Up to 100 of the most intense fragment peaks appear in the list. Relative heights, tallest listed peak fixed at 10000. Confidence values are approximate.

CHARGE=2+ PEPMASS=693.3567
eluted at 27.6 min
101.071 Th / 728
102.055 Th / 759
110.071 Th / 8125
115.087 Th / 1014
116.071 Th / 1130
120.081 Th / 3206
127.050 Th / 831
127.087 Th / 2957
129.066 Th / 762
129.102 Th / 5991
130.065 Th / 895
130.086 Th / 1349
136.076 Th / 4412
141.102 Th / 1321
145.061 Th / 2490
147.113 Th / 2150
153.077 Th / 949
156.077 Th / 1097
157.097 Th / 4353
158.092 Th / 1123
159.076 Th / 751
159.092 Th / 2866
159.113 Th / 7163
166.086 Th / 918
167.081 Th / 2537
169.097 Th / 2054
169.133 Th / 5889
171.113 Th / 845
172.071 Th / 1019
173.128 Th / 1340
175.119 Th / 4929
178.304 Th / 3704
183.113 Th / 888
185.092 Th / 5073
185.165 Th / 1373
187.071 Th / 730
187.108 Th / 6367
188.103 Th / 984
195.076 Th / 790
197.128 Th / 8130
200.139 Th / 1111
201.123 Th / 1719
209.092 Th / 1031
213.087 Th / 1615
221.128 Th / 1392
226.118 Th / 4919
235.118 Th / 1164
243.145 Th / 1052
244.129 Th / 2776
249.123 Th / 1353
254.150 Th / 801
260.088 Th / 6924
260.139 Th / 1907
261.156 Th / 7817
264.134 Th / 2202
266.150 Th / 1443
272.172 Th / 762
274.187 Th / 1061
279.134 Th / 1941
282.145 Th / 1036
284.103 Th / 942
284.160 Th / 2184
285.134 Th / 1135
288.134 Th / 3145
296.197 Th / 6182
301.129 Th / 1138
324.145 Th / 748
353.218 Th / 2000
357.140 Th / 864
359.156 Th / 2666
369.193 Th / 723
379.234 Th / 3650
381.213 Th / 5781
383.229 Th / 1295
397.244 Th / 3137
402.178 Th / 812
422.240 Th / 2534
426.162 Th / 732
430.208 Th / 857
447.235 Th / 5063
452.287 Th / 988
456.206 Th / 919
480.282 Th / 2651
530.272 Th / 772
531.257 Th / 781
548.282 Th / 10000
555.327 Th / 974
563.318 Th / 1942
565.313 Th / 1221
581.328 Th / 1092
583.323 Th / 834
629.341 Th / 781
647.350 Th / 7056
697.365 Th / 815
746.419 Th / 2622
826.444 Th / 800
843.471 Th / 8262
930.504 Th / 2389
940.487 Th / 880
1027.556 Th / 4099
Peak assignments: 147.113 y1 +K, 261.156 y2 +N, 447.235 y3 +W, 548.282 y4 +T, 647.350 y5 +V, 746.419 y6 +V, 843.471 y7 +P, 422.240 y7^2, 930.504 y8 +S, 1027.556 y9 +P, 187.108 b2 +VS, 244.129 b3 +G, 359.156 b4 +D, 456.206 b5 +P, 129.102 y1-18, 130.086 y1-17, 243.145 y2-18, 430.208 y3-17, 530.272 y4-18, 531.257 y4-17, 629.341 y5-18, 826.444 y7-17, 169.097 b2-18, 226.118 b3-18, 159.113 a2, 260.088 internal SGD, 264.134 internal PSP-18, 266.150 internal SPV-18, 282.145 internal PSP, 284.160 internal SPV, 296.197 internal PVV, 357.140 internal SGDP, 381.213 internal PSPV, 383.229 internal SPVV, 397.244 internal PVVT, 402.178 internal TWN, 480.282 internal PSPVV, 581.328 internal PSPVVT, 583.323 internal PVVTW, 697.365 internal PVVTWN, 159.092 immonium W
Peptide: VSGDPSPVVTWNK, confident
Elemental formula: C62H96N16O20 | Theoretical neutral mass: 1384.6987 Da | Precursor mass error: +0.1 ppm | Bond coverage: 11 of 12 | Order taken from the database: V1-S2

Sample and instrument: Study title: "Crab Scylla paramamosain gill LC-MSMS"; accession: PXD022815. The origin of the sample is Scylla paramamosain. Proteins were cut into peptides with trypsin. Note that the data were acquired on Orbitrap Fusion Lumos with HCD fragmentation.